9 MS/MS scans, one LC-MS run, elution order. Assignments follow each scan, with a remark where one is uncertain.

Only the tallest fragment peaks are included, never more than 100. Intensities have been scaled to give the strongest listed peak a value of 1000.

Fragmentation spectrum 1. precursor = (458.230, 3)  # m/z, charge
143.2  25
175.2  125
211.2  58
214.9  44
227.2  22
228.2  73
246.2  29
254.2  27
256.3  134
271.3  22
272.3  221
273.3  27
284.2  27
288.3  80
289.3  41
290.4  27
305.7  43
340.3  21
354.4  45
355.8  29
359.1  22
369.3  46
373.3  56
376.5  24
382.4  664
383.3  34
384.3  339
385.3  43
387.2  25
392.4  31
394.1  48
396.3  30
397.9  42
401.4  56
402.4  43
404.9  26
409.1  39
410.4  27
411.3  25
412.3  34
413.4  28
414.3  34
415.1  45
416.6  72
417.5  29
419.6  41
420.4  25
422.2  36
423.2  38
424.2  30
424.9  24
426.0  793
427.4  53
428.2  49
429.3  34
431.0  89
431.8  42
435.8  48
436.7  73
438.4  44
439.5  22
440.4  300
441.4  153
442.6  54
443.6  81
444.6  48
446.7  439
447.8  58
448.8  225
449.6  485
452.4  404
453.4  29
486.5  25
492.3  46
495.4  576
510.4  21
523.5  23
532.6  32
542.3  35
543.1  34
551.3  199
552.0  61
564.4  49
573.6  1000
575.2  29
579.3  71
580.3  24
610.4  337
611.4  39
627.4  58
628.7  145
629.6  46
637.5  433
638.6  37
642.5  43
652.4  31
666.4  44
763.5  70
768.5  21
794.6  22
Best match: VQRPEPSC[+47.9847]RPR [40%]
Peak assignments:
  175.2 y1
  228.2 b2
  272.3 y2
  382.4 y6^2+
  384.3 b3
  385.3 b3 iso1
  446.7 y7^2+
  452.4 p-H2O^3+
  495.4 y8^2+
  551.3 b9^2+
  573.6 y9^2+
  579.3 y4
  580.3 y4 iso1
  610.4 b5
  611.4 b5 iso1
  637.5 y10^2+
  666.4 y5
  763.5 y6
  794.6 b7

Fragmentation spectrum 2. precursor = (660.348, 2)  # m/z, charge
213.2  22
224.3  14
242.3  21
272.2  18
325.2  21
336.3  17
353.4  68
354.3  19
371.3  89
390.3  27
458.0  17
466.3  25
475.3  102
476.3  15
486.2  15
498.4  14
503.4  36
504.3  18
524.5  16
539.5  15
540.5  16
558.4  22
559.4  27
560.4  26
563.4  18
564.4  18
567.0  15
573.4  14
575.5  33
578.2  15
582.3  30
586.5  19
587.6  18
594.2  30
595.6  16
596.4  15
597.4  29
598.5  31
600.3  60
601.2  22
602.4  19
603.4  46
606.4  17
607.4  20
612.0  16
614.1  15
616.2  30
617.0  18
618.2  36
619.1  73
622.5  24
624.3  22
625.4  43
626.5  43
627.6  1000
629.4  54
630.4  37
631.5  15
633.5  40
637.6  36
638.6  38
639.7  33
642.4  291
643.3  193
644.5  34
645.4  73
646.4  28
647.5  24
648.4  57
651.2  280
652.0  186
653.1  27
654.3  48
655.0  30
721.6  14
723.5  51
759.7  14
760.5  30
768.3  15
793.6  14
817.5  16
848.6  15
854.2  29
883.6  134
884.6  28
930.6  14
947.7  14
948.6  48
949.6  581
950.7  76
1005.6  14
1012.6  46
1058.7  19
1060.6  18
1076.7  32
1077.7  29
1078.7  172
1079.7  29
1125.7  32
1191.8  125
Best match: KIEPEAM[Oxidation]LQSR as its M+2 isotope [65%]
Peak assignments:
  242.3 b2
  353.4 b3-H2O
  371.3 b3
  390.3 y3
  503.4 y4
  597.4 b5

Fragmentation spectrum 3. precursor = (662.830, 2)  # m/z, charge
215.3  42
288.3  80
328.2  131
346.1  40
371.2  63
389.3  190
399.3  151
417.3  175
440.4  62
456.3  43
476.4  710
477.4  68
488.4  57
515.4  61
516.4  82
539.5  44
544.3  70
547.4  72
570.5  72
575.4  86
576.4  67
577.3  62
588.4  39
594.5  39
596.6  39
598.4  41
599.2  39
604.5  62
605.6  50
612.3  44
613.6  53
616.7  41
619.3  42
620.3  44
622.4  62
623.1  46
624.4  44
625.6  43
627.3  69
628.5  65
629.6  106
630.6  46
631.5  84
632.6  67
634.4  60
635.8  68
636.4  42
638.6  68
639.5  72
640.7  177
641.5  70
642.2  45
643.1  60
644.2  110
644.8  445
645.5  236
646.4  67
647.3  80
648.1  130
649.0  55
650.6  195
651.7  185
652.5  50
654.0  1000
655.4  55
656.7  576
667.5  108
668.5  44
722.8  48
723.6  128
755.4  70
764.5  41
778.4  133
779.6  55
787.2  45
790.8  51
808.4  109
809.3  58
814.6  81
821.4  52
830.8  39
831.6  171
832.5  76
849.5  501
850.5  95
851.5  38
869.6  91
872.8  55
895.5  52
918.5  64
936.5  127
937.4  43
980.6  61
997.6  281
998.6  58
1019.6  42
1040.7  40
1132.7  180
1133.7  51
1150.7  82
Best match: TLIQNC[+47.9847]GASTIR [30%]
Peak assignments:
  215.3 b2
  288.3 y2
  328.2 b3
  389.3 y3
  456.3 b4
  476.4 y4
  477.4 y4 iso1
  547.4 y5
  570.5 b5
  604.5 y6
  654.0 p-H2O^2+
  755.4 y7
  778.4 b7
  831.6 b8-H2O
  849.5 b8
  850.5 b8 iso1
  869.6 y8
  918.5 b9-H2O
  936.5 b9
  937.4 b9 iso1
  997.6 y9
  998.6 y9 iso1
  1132.7 b11-H2O
  1150.7 b11

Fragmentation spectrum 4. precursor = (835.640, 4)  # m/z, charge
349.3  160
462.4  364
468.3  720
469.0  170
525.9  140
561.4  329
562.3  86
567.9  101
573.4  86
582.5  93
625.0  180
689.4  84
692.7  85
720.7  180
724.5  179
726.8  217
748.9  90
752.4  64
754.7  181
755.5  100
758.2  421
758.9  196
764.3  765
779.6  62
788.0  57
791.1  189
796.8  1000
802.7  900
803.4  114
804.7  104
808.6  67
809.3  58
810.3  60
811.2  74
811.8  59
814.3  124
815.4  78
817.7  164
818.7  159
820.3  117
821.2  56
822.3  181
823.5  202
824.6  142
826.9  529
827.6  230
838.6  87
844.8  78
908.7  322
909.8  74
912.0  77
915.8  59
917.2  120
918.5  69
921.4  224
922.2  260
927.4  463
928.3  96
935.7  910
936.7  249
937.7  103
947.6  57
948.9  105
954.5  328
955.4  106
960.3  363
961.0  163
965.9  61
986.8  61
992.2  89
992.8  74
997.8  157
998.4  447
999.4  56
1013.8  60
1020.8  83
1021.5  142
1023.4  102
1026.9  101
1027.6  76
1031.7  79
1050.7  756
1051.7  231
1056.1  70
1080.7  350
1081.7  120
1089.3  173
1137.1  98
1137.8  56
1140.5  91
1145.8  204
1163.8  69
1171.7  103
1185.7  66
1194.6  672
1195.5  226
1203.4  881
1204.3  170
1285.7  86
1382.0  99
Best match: QPSDEHKTDLNPDNLQGGDDLDPNYVLSSR [99%]
Bonds covered: 11 of 29
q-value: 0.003
Protein: Creatine kinase B-type (Ckb, Q04447)
Cleavage: one end was not made by the enzyme
Peak assignments:
  349.3 y3
  462.4 y4
  468.3 y8^2+
  525.9 y9^2+
  561.4 y5
  562.3 y5 iso1
  582.5 y10^2+
  724.5 y6
  754.7 y14^2+
  764.3 b21^3+
  802.7 b22^3+
  822.3 b7
  838.6 y7
  917.2 b16^2+
  927.4 b25^3+
  935.7 y8
  936.7 y8 iso1
  960.3 b26^3+
  1031.7 b19^2+
  1050.7 y9
  1051.7 y9 iso1
  1089.3 b20^2+
  1145.8 b21^2+ or y10-H2O
  1163.8 y10
  1203.4 b22^2+

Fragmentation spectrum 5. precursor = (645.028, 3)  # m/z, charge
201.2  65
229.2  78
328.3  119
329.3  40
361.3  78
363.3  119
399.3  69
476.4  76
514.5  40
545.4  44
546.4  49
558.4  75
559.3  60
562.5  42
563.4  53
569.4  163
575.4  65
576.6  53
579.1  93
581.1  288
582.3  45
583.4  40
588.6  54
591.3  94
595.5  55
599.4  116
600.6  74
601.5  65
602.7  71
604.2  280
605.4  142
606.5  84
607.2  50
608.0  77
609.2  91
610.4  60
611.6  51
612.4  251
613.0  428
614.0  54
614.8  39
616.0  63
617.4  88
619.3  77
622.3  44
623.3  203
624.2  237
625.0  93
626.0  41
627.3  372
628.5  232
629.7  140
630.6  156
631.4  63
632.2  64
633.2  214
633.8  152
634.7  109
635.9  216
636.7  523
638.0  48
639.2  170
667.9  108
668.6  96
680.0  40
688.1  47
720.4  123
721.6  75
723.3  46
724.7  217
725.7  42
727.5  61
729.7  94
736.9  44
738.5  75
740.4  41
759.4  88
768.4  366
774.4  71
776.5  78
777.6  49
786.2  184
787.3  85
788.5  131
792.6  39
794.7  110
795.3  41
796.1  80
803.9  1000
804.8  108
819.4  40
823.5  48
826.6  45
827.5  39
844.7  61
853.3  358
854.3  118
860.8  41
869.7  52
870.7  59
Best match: DLVASLKPGTQVM[Oxidation]VLSTR as its M+2 isotope [80%]; DLVASLKP[Oxidation]GTQVMVLSTR as its M+2 isotope [20%]
Same sequence; the site is what is uncertain.
Protein: Sec1 family domain-containing protein 2 (Scfd2, Q8BTY8)
Peak assignments, assuming the first:
  229.2 b2
  328.3 b3
  363.3 y3
  399.3 b4
  476.4 y4
  575.4 y5
  599.4 b6
  727.5 b7

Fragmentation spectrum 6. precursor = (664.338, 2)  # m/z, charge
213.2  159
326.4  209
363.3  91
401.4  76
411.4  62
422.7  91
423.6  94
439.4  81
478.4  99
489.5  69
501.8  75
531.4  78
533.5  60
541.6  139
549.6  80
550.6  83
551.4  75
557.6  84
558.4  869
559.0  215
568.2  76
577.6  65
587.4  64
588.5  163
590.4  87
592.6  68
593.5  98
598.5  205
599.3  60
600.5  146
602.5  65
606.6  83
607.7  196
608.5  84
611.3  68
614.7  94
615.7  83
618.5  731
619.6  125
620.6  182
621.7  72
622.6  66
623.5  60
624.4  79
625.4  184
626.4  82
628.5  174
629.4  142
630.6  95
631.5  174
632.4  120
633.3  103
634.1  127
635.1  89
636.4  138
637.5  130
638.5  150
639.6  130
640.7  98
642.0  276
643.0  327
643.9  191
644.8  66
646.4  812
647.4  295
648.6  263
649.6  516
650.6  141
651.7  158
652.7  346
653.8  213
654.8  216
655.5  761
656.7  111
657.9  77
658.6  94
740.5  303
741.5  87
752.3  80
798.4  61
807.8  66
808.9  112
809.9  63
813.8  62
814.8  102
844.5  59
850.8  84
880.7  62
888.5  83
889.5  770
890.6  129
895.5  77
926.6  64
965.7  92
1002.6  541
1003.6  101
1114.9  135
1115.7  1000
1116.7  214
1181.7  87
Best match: IVLLM[Oxidation]DFDSEK as its M+2 isotope [75%]
Peak assignments:
  213.2 b2
  326.4 b3
  363.3 y3
  411.4 a4
  439.4 b4
  478.4 y4
  557.6 y9^2+
  625.4 y5
  626.4 y5 iso1
  740.5 y6
  741.5 y6 iso1

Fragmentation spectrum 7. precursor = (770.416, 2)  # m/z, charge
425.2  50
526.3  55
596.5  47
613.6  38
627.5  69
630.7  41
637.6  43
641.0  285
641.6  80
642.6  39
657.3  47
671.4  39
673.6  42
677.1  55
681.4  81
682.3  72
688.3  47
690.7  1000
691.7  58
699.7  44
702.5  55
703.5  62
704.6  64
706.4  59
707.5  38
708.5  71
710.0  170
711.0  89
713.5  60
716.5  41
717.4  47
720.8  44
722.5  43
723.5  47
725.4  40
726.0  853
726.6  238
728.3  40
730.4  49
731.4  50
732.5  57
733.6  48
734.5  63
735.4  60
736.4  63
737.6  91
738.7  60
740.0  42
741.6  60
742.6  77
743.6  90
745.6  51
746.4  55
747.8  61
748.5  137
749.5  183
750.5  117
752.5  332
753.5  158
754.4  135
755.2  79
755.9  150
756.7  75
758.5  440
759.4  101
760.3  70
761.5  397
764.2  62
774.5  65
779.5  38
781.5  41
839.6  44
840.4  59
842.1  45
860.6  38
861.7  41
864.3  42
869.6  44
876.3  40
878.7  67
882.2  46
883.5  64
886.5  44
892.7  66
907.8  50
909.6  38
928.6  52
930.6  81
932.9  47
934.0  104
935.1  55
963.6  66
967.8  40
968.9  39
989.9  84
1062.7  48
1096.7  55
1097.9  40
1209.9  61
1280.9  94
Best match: not identified

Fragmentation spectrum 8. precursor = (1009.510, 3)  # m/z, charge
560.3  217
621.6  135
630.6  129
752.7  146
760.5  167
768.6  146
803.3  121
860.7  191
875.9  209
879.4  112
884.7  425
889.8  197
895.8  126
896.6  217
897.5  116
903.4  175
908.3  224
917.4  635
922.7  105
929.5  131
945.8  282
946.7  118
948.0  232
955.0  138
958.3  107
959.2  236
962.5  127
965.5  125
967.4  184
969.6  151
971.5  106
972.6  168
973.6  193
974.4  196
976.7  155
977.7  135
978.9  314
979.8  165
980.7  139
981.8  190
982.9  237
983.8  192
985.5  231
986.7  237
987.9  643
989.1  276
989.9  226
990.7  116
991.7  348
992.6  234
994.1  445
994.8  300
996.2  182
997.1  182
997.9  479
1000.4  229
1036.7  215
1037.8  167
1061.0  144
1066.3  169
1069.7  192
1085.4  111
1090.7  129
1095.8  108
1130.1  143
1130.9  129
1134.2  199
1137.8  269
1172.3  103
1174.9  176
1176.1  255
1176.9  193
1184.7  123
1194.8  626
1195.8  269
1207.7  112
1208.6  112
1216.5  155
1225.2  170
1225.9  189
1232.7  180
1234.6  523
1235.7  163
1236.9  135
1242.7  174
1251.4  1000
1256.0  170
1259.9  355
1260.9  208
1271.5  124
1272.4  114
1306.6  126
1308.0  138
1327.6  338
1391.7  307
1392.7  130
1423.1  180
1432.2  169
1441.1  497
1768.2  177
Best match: SGERQPIQITM[Oxidation]PFTDIGTFETVWQVK as its M+2 isotope [98%]
Bonds covered: 11 of 25
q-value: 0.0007
Protein: CB1 cannabinoid receptor-interacting protein 1 (Cnrip1, Q5M8N0)
Peak assignments:
  560.3 y4
  760.5 y6
  768.6 b7
  884.7 y15^2+
  896.6 b8
  897.5 b8 iso1
  958.3 y16^2+
  1036.7 y8
  1037.8 y8 iso1
  1137.8 y9
  1194.8 y10
  1195.8 y10 iso1
  1234.6 y21^2+
  1441.1 y24^2+

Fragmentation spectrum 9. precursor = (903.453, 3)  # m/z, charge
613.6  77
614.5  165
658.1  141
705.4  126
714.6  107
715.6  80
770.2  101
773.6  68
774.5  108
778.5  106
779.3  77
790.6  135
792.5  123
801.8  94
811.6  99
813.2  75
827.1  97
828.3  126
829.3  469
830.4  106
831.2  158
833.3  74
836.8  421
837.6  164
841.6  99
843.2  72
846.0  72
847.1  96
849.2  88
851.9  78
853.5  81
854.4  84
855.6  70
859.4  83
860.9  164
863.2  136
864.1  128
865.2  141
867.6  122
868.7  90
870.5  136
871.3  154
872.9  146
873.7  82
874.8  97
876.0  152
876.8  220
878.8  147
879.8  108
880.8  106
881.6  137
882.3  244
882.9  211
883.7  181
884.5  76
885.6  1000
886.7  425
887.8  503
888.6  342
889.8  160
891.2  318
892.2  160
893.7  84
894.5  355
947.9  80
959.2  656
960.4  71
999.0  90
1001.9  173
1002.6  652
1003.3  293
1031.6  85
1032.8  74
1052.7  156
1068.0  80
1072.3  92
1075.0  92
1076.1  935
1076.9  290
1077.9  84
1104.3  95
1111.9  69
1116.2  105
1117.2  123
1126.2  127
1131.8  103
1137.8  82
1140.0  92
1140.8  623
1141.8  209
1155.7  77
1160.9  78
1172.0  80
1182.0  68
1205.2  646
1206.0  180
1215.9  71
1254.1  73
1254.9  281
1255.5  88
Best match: AEVEEFSFITQLSGLTDHLPVAM[Oxidation]R as its M+2 isotope [15%]; KTLNPYFNESFSFEIPFEQIQK as its M+2 isotope [10%]
Different peptides fit this precursor.
Peak assignments, assuming the first:
  705.4 b6
  1075.0 y19^2+

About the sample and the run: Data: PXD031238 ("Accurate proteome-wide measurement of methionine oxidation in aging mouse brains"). Biological source: Mus musculus. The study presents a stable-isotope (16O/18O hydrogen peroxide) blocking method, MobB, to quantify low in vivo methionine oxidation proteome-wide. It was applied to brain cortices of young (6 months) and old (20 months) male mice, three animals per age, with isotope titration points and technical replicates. The sample: strain: C57BL/6; material: brain cortex. Proteolysis: trypsin. Precursors were fragmented using CID; instrument: Orbitrap Fusion Lumos. Fragment tolerance: 0.5 m/z.